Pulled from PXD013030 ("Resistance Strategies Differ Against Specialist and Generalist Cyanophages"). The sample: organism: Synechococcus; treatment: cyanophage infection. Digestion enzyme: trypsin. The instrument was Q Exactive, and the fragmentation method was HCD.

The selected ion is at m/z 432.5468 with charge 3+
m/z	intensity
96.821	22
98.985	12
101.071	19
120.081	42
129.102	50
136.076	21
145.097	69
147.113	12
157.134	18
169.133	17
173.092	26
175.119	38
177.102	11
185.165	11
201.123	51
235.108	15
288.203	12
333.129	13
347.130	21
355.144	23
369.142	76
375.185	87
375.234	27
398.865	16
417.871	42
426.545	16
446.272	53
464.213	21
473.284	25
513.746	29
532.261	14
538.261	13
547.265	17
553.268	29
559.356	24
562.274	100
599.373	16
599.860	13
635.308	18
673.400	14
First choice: TAPVGGSELASLR, carrying a calcium ion in place of two protons (+37.947 Da) at an undetermined site, 90%
Annotated peaks: 175.119 -> y1, 288.203 -> y2, 375.234 -> y3, 446.272 -> y4, 559.356 -> y5, 464.213 -> y9++, 513.746 -> y10++, 562.274 -> y11++, 375.185 -> y11+++, 398.865 -> y12+++, 173.092 -> b2, 553.268 -> y11-H2O++, 145.097 -> a2, 426.545 -> parent-H2O+++